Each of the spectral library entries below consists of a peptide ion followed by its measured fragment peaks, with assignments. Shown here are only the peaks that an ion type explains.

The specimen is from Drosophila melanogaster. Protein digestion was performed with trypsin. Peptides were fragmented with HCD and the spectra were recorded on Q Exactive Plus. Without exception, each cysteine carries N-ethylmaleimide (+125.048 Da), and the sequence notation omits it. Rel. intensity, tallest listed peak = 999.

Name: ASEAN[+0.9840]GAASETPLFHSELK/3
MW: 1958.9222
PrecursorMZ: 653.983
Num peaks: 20
141.066 273 b2-H2O
147.113 282 y1
159.077 452 b2
244.092 281 internal AN[+0.9840]G
260.197 248 y2
270.109 660 b3-H2O
288.119 360 b3
485.772 310 y8²⁺
536.296 196 y9²⁺
613.332 252 y5
644.332 648 y11²⁺
679.852 497 y12²⁺
743.880 326 y14²⁺
744.383 343 y14²⁺+i
760.398 211 y6
801.395 330 y15²⁺
836.913 396 y16²⁺
901.434 184 y17²⁺
970.536 999 y8
1287.659 289 y11
Estimated confidence: 98%

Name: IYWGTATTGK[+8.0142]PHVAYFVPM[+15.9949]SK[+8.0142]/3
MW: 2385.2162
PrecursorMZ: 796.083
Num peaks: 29
249.160 999 a2
277.155 550 b2
422.249 188 y4-CH4SO
463.233 105 b3
486.248 834 y4
520.257 132 b4
585.317 98 y5
704.031 449 y19³⁺
732.387 113 y6
746.398 124 b14²⁺
746.903 162 y13²⁺
758.388 166 y20³⁺
774.750 100 precursor-CH4SO³⁺
790.073 141 precursor-H2O³⁺
847.950 402 y15²⁺
874.463 126 y16-H2O²⁺
883.470 343 y16²⁺
895.449 163 y7
930.504 268 y18-CH4SO²⁺
933.993 294 y17²⁺
953.500 130 y18-H2O²⁺
962.503 980 y18²⁺
966.485 267 y8
1023.543 282 y19-CH4SO²⁺
1046.539 130 y19-H2O²⁺
1055.543 969 y19²⁺
1069.557 153 b10-H2O
1137.074 164 y20²⁺
1299.667 276 y11
Estimated confidence: 99%